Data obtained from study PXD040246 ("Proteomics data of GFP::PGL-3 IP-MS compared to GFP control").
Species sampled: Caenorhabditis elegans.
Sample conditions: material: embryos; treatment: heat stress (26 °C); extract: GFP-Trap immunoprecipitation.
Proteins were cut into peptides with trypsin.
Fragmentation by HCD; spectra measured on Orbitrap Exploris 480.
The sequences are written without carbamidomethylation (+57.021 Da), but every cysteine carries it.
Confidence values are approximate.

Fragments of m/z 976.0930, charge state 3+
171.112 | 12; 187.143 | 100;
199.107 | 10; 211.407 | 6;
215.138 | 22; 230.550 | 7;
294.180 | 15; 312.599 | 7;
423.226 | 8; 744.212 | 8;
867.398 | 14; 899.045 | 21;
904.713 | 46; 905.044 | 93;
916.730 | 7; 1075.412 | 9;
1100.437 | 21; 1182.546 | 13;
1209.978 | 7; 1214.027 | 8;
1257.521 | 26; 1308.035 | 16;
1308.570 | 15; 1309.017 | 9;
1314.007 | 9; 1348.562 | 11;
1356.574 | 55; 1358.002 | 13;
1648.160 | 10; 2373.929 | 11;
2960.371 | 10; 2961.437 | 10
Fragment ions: a2 (187.14) | y24³⁺+i (905.04) | y24²⁺ (1356.57) | y24³⁺ (904.71) | y22²⁺ (1257.52) | b2 (215.14) | y19²⁺ (1100.44) | y23²⁺ (1308.04) | y2 (294.18) | y7 (867.40) | y10 (1182.55) | internal-PT-CO (171.11) | internal-PT (199.11) | y3 (423.23) | y21²⁺ (1214.03)
Leading candidate: TIPTSNLAECSDHCSASLDCQGVEFK (confidence 0.90)
Formula: C119H188N34O46S3; Precursor mass error: -0.3 ppm; Explained intensity: 73%; Cleavages seen: 9 of 25; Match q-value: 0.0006; Measured neutral mass: 2925.257 Da; Stretches of unproven order: T1-I2, N6-L7, A8-A16, S17-D19, C20-V23, F25-K26